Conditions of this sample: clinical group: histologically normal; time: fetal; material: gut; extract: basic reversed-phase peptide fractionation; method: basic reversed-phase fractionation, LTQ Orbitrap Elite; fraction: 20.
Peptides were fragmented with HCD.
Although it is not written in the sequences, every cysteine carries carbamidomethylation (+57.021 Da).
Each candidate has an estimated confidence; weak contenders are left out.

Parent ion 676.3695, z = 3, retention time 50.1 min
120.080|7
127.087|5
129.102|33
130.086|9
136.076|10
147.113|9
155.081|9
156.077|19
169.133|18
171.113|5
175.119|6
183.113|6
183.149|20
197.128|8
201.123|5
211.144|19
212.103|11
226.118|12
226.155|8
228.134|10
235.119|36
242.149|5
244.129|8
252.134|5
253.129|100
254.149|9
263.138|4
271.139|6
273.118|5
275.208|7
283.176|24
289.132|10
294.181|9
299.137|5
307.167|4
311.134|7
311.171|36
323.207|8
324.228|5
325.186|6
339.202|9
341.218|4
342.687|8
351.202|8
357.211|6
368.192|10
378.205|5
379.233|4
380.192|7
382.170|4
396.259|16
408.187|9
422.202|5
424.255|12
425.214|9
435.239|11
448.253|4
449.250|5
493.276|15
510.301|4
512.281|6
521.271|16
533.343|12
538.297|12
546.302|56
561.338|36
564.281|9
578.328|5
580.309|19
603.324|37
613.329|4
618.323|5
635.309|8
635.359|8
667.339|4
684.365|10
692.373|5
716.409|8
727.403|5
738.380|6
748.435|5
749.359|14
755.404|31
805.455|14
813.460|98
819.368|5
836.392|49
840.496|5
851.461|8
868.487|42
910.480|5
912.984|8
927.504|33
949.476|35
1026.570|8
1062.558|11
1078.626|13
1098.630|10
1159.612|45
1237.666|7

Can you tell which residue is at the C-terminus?
Lysine [K].

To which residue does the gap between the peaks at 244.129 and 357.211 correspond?
The interval measures 113.082 and matches leucine or isoleucine (L/I), residue mass 113.084.

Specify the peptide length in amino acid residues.
Residue count: 18.

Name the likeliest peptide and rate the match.
DKLQQAALPLLSNAECKK (confidence 99%)

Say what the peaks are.
mz,ion
836.39,y7
1159.61,y10
868.49,b8
949.48,y8
129.10,y1-H2O
755.40,b7
580.31,y10 2+
749.36,y6
1078.63,b10
226.12,b2-H2O
435.24,y3
1062.56,y9
684.37,b6
339.20,b3-H2O
130.09,y1-NH3
147.11,y1
564.28,y4
342.69,b6 2+
244.13,b2
851.46,b8-NH3
275.21,y2
738.38,b7-NH3
357.21,b3
271.14,int. QAA
324.23,int. LPL
840.50,a8
819.37,y7-NH3
273.12,int. SNA
378.21,b7 2+
613.33,b5
307.17,b5 2+
667.34,b6-NH3
Looks chimeric with: IGGPVNPLGPPVPH, 2+, precursor 675.88. Ions: y1 156.08, b2 171.11, b3 228.13, y2 253.13, b4 325.19, b5 424.26, y4 449.25, b6 538.30, y5 546.30, y6 603.32, y7 716.41, b8 748.44, b9 805.46, y8 813.46, y9 927.50, y10 1026.57, b12 1098.63, y13 1237.67